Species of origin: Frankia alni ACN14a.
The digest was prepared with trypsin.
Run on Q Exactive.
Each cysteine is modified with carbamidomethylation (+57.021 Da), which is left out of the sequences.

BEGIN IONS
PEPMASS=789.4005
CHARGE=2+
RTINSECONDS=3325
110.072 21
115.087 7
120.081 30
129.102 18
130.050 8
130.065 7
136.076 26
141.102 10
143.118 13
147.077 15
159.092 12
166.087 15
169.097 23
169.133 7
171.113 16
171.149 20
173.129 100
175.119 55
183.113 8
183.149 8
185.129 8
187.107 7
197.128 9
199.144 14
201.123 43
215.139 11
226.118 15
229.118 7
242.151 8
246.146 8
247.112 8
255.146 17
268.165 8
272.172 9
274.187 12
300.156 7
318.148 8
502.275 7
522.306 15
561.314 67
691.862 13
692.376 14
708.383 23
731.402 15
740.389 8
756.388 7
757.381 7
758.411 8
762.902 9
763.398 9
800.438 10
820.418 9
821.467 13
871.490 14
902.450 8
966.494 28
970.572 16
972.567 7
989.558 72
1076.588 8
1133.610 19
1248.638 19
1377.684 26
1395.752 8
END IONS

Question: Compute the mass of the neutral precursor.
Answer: The calculation (m/z − 1.00728) × 2 returns 1576.786 Da.

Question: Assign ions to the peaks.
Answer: 136.076: imm. Y | 141.102: int PA-CO | 159.092: imm. W | 169.097: int PA | 173.129: a2 | 175.119: y1 | 183.113: b2-H2O | 185.129: int AL | 201.123: b2 | 229.118: int VE | 522.306: y4 | 708.383: y5 | 821.467: y6 | 989.558: y8 | 1076.588: y9 | 1133.610: y10 | 1248.638: y11 | 1377.684: y12

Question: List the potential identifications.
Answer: TVEDGSPALWAYIR, 0.99

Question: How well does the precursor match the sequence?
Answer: The m/z calculates to 789.4016, so the error is -1.3 ppm.

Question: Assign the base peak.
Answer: m/z 173.129 represents a2, namely the first 2 residues (TV), charge 1+, minus CO.

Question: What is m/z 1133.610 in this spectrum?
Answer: For m/z 1133.610, the assignment is y10: the last 10 residues (GSPALWAYIR), charge 1+.